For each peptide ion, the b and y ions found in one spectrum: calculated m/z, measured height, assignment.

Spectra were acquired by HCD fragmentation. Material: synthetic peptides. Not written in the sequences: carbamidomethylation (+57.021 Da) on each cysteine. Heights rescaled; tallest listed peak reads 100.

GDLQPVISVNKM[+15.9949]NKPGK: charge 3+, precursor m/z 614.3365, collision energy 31
#1 147.11 / 6 [y1]
#2 173.06 / 3 [b2]
#3 204.13 / 2 [y2]
#4 286.14 / 20 [b3]
#5 301.19 / 25 [y3]
#6 414.20 / 3 [b4]
#7 429.28 / 1 [y4]
#8 466.75 / 2 [y8²⁺]
#9 516.29 / 1 [y9²⁺]
#10 543.32 / 2 [y5]
#11 559.80 / 8 [y10²⁺]
#12 616.34 / 18 [y11²⁺]
#13 665.88 / 6 [y12²⁺]
#14 690.36 / 3 [y6]
#15 714.41 / 100 [y13²⁺]
#16 770.91 / 1 [b14²⁺]
#17 778.43 / 3 [y14²⁺]
#18 810.44 / 1 [b8]
#19 818.46 / 4 [y7]
#20 819.44 / 1 [b15²⁺]
#21 834.98 / 1 [y15²⁺]
#22 932.50 / 6 [y8]
#23 1031.57 / 2 [y9]
#24 1118.60 / 7 [y10]
#25 1231.68 / 3 [y11]
#26 1330.75 / 1 [y12]

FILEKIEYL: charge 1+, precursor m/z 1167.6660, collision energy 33
#1 261.16 / 67 [b2]
#2 374.24 / 48 [b3]
#3 503.29 / 41 [b4]
#4 631.38 / 29 [b5]
#5 665.39 / 27 [y5]
#6 744.47 / 100 [b6]
#7 794.43 / 12 [y6]
#8 873.51 / 56 [b7]
#9 1036.57 / 21 [b8]

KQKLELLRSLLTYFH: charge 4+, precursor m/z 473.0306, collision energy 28
#1 129.09 / 1 [b3³⁺]
#2 156.08 / 100 [y1]
#3 233.61 / 3 [y3²⁺]
#4 249.67 / 1 [b4²⁺]
#5 257.16 / 4 [b2]
#6 284.13 / 12 [y4²⁺]
#7 303.15 / 29 [y2]
#8 314.19 / 4 [b5²⁺]
#9 337.22 / 2 [b8³⁺]
#10 340.67 / 3 [y5²⁺]
#11 366.23 / 3 [b9³⁺]
#12 370.74 / 2 [b6²⁺]
#13 385.26 / 5 [b3]
#14 403.93 / 13 [b10³⁺]
#15 427.28 / 2 [b7²⁺]
#16 441.62 / 8 [b11³⁺]
#17 466.21 / 31 [y3]
#18 475.30 / 6 [b12³⁺]
#19 498.34 / 2 [b4]
#20 518.78 / 3 [y8²⁺]
#21 544.99 / 4 [y13³⁺]
#22 548.85 / 3 [b9²⁺]
#23 567.26 / 53 [y4]
#24 575.32 / 31 [y9²⁺]
#25 587.67 / 13 [y14³⁺]
#26 605.39 / 42 [b10²⁺]
#27 627.38 / 2 [b5]
#28 631.87 / 42 [y10²⁺]
#29 661.93 / 24 [b11²⁺]
#30 680.34 / 8 [y5]
#31 696.39 / 21 [y11²⁺]
#32 712.45 / 28 [b12²⁺]
#33 752.93 / 7 [y12²⁺]
#34 793.99 / 19 [b13²⁺]

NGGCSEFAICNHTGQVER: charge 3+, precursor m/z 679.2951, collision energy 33
#1 172.07 / 73 [b2]
#2 175.12 / 39 [y1]
#3 229.09 / 49 [b3]
#4 304.16 / 14 [y2]
#5 389.12 / 6 [b4]
#6 403.23 / 14 [y3]
#7 413.71 / 11 [y7²⁺]
#8 470.73 / 9 [y8²⁺]
#9 550.75 / 68 [y9²⁺]
#10 588.31 / 66 [y5]
#11 607.29 / 57 [y10²⁺]
#12 642.81 / 85 [y11²⁺]
#13 689.36 / 72 [y6]
#14 716.34 / 82 [y12²⁺]
#15 780.86 / 26 [y13²⁺]
#16 824.38 / 52 [y14²⁺]
#17 826.42 / 54 [y7]
#18 904.40 / 16 [y15²⁺]
#19 932.91 / 8 [y16²⁺]
#20 940.46 / 42 [y8]
#21 961.42 / 8 [y17²⁺]
#22 1100.49 / 100 [y9]
#23 1213.57 / 29 [y10]
#24 1284.61 / 25 [y11]
#25 1560.72 / 9 [y13]

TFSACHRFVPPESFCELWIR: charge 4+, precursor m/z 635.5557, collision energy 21
#1 175.12 / 17 [y1]
#2 237.64 / 5 [y3²⁺]
#3 249.12 / 5 [b2]
#4 288.20 / 24 [y2]
#5 294.19 / 10 [y4²⁺]
#6 438.72 / 47 [y6²⁺]
#7 474.28 / 100 [y3]
#8 477.23 / 5 [b12³⁺]
#9 506.24 / 5 [b13³⁺]
#10 512.26 / 23 [y7²⁺]
#11 553.76 / 17 [b9²⁺]
#12 555.77 / 7 [y8²⁺]
#13 587.37 / 61 [y4]
#14 602.29 / 9 [b10²⁺]
#15 608.60 / 8 [b15³⁺]
#16 651.62 / 7 [b16³⁺]
#17 715.34 / 45 [b12²⁺]
#18 716.41 / 71 [y5]
#19 751.34 / 10 [b18³⁺]
#20 758.85 / 93 [b13²⁺]
#21 832.39 / 66 [b14²⁺]
#22 876.44 / 64 [y6]
#23 912.40 / 12 [b15²⁺]
#24 976.92 / 43 [b16²⁺]
#25 1023.51 / 7 [y7]
#26 1033.47 / 16 [b17²⁺]
#27 1106.52 / 15 [b9]

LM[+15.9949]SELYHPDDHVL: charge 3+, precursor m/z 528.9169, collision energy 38
#1 132.10 / 11 [y1]
#2 231.17 / 30 [y2]
#3 261.13 / 43 [b2]
#4 348.17 / 13 [y6²⁺]
#5 368.23 / 17 [y3]
#6 416.70 / 15 [y7²⁺]
#7 477.20 / 23 [b4]
#8 483.26 / 18 [y4]
#9 498.23 / 9 [y8²⁺]
#10 695.34 / 100 [y6]
#11 832.39 / 23 [y7]
#12 995.46 / 14 [y8]
#13 1108.54 / 4 [y9]
#14 1217.51 / 3 [b10]

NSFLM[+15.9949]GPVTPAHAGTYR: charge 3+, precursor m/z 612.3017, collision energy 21
#1 175.12 / 1 [y1]
#2 202.08 / 17 [b2]
#3 349.15 / 33 [b3]
#4 352.68 / 3 [y6²⁺]
#5 436.72 / 17 [y8²⁺]
#6 462.23 / 16 [b4]
#7 487.25 / 12 [y9²⁺]
#8 496.25 / 15 [y4]
#9 536.78 / 1 [y10²⁺]
#10 567.29 / 4 [y5]
#11 585.31 / 23 [y11²⁺]
#12 609.27 / 13 [b5]
#13 613.82 / 100 [y12²⁺]
#14 634.81 / 1 [b12²⁺]
#15 666.29 / 3 [b6]
#16 670.33 / 1 [b13²⁺]
#17 687.34 / 87 [y13²⁺]
#18 743.88 / 75 [y14²⁺]
#19 749.36 / 1 [b15²⁺]
#20 817.41 / 33 [y15²⁺]
#21 860.93 / 1 [y16²⁺]
#22 862.41 / 2 [b8]
#23 872.44 / 8 [y8]
#24 963.46 / 2 [b9]
#25 973.48 / 2 [y9]
#26 1226.63 / 1 [y12]

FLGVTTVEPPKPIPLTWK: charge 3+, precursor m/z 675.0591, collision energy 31
#1 147.11 / 17 [y1]
#2 261.16 / 54 [b2]
#3 318.18 / 37 [b3]
#4 333.19 / 12 [y2]
#5 434.24 / 5 [y3]
#6 588.86 / 43 [y10²⁺]
#7 644.38 / 34 [y5]
#8 653.38 / 7 [y11²⁺]
#9 753.44 / 14 [y13²⁺]
#10 803.96 / 53 [y14²⁺]
#11 853.50 / 7 [y15²⁺]
#12 854.51 / 16 [y7]
#13 882.01 / 100 [y16²⁺]
#14 938.55 / 8 [y17²⁺]
#15 939.03 / 10 [b17²⁺]
#16 1079.66 / 7 [y9]
#17 1176.71 / 46 [y10]
#18 1305.76 / 9 [y11]

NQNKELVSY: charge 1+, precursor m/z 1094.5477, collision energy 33
#1 243.11 / 69 [b2]
#2 357.15 / 30 [b3]
#3 485.25 / 27 [b4]
#4 614.29 / 100 [b5]
#5 727.37 / 72 [b6]
#6 738.40 / 20 [y6]
#7 826.44 / 36 [b7]

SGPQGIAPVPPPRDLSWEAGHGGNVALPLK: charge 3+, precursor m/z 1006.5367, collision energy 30
#1 147.11 / 37 [y1]
#2 260.20 / 10 [y2]
#3 357.25 / 100 [y3]
#4 370.17 / 15 [b4]
#5 427.19 / 28 [b5]
#6 470.33 / 18 [y4]
#7 503.30 / 9 [y10²⁺]
#8 540.28 / 28 [b6]
#9 541.37 / 8 [y5]
#10 611.31 / 23 [b7]
#11 807.44 / 13 [b9]
#12 868.53 / 18 [y9]
#13 1007.01 / 43 [b20²⁺]
#14 1057.56 / 8 [y20²⁺]
#15 1098.59 / 12 [b12]
#16 1106.09 / 89 [y21²⁺]
#17 1155.62 / 8 [y22²⁺]
#18 1204.15 / 73 [y23²⁺]
#19 1239.67 / 68 [y24²⁺]
#20 1274.64 / 14 [b26²⁺]
#21 1324.72 / 28 [y26²⁺]

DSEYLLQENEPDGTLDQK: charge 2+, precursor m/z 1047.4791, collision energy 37
#1 147.11 / 18 [y1]
#2 203.07 / 26 [b2]
#3 275.17 / 37 [y2]
#4 332.11 / 90 [b3]
#5 390.20 / 32 [y3]
#6 495.17 / 39 [b4]
#7 503.28 / 21 [y4]
#8 604.33 / 11 [y5]
#9 608.26 / 19 [b5]
#10 661.35 / 61 [y6]
#11 776.38 / 9 [y7]
#12 873.43 / 100 [y8]
#13 1002.47 / 11 [y9]
#14 1116.52 / 12 [y10]
#15 1245.56 / 10 [y11]
#16 1486.70 / 6 [y13]

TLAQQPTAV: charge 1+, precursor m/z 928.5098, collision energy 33
#1 118.09 / 1 [y1]
#2 189.12 / 8 [y2]
#3 215.14 / 73 [b2]
#4 286.18 / 33 [b3]
#5 290.17 / 11 [y3]
#6 387.22 / 100 [y4]
#7 414.23 / 44 [b4]
#8 515.28 / 10 [y5]
#9 542.29 / 29 [b5]
#10 639.35 / 2 [b6]
#11 643.34 / 1 [y6]
#12 740.39 / 2 [b7]
#13 811.43 / 2 [b8]